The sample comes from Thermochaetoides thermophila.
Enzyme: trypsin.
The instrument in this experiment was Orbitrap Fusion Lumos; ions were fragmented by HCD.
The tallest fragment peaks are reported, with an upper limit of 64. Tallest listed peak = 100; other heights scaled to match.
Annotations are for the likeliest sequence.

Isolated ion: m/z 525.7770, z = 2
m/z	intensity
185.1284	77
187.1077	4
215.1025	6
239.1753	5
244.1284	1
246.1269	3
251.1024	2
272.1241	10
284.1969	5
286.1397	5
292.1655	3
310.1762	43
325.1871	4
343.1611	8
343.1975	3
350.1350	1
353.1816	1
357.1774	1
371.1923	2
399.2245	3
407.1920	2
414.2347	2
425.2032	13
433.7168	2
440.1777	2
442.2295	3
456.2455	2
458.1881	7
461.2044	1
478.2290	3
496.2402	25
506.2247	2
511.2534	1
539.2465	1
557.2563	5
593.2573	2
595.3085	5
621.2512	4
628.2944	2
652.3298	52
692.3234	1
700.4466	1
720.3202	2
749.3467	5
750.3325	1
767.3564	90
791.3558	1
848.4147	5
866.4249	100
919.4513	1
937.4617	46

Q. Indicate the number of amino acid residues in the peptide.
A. 10 residues.

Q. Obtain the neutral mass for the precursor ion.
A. First m/z − 1.00728, then × 2: 1049.539 Da.

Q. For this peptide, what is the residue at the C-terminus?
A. It is lysine (K).

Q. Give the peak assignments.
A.
ion	m/z
y2	310.1762
y3	425.2032
y4	496.2402
y5	595.3085
y6	652.3298
y7	767.3564
y8	866.4249
y8++	433.7168
y9	937.4617
b2	185.1284
b3	284.1969
b4	399.2245
b5	456.2455
y2-H2O	292.1655
y3-H2O	407.1920
y4-H2O	478.2290
y7-H2O	749.3467
y7-NH3	750.3325
y8-H2O	848.4147
y9-H2O	919.4513
internal VD-CO	187.1077
internal VD	215.1025
internal VDG	272.1241
internal AVD	286.1397
internal AVDG	343.1611
internal ADY	350.1350
internal VDGV	371.1923

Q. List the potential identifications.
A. LAVDGVADYK
Confidence: secure

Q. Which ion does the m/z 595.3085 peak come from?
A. The identity of the m/z 595.3085 peak is y5: the last 5 residues (VADYK), charge 1+.

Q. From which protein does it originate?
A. V-type proton ATPase subunit (CTHT_0006530, G0RYF7, Chaetomium thermophilum), residues 266 to 275.

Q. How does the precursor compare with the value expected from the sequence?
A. Referenced to the computed m/z of 525.7769, the error is +0.1 ppm.